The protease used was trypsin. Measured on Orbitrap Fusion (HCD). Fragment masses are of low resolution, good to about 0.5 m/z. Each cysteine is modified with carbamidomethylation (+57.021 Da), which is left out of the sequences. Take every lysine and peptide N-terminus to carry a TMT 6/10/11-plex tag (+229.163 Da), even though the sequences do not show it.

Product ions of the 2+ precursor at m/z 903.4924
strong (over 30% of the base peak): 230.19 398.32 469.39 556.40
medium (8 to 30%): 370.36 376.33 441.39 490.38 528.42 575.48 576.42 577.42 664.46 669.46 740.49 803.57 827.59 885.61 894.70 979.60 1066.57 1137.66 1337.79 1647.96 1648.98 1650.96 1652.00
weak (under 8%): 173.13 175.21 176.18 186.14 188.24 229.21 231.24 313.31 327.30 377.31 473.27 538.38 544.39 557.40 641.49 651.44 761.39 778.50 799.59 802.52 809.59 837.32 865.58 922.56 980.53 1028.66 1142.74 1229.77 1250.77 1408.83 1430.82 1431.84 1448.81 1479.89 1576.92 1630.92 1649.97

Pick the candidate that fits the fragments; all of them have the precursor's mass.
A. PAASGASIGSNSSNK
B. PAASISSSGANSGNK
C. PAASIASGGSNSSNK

(C)
Match counts for b and y ions: 21 for A, 14 for B and 25 for C.

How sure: high
Ion assignments: 327.30 b1 | 370.36 a2 | 376.33 y1 | 377.31 y1 iso1 | 398.32 b2 | 441.39 a3 | 469.39 b3 | 473.27 y2-NH3 | 490.38 y2 | 528.42 a4 | 538.38 b4-H2O | 556.40 b4 | 557.40 b4 iso1 | 577.42 y3 | 641.49 a5 | 651.44 b5-H2O | 664.46 y4 | 669.46 b5 | 740.49 b6 | 761.39 y5-NH3 | 778.50 y5 | 799.59 a7 | 809.59 b7-H2O | 827.59 b7 | 865.58 y6 | 894.70 parent-H2O²⁺ | 922.56 y7 | 979.60 y8 | 980.53 y8 iso1 | 1028.66 b10 | 1066.57 y9 | 1137.66 y10 | 1142.74 b11 | 1229.77 b12 | 1250.77 y11 | 1337.79 y12 | 1408.83 y13 | 1430.82 b14 | 1431.84 b14 iso1 | 1479.89 y14